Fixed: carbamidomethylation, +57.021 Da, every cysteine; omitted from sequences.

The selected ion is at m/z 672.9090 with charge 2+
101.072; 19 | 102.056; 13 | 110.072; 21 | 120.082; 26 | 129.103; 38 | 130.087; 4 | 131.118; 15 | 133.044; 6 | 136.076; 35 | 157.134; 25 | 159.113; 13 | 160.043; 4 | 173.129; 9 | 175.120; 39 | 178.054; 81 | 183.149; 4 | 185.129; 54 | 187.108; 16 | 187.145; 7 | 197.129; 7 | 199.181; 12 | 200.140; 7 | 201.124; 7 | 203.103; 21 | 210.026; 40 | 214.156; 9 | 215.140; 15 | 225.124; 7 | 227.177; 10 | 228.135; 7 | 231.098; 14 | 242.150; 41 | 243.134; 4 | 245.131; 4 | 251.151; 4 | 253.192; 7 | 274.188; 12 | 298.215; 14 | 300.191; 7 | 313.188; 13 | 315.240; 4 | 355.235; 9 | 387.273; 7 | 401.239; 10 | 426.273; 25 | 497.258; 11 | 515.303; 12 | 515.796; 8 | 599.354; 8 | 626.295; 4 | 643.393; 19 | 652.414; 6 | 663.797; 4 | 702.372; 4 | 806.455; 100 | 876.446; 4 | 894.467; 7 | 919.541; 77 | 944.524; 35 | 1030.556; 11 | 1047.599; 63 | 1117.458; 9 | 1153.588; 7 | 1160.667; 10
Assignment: LAIQIYQQLVR (almost certain, 99%)
Elemental formula: C62H105N17O16
Theoretical neutral mass: 1343.7925 Da
Backbone bonds with an ion: 8 of 10
From protein: Unconventional myosin-Va (MYO5A, Q9Y4I1)
Organism: Homo sapiens
Order not shown by the fragments: L1-A2
Peak assignments: y(1) +R 175.120, y(2) +V 274.188, y(3) +L 387.273, y(5) +QQ 643.393, y(6) +Y 806.455, y(7) +I 919.541, y(8) +Q 1047.599, b(2) +LA 185.129, b(3) +I 298.215, b(4) +Q 426.273, a(2) 157.134, int. IQ-CO 214.156, int. IQ 242.150, int. AIQ 313.188, int. IQI 355.235, immonium Q 101.072, immonium Y 136.076

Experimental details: Derived from Homo sapiens. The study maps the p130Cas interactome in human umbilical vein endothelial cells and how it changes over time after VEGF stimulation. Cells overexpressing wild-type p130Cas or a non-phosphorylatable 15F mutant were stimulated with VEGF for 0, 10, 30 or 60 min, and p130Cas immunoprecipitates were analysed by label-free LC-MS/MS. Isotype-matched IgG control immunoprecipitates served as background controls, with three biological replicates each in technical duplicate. Fragmentation was done with HCD.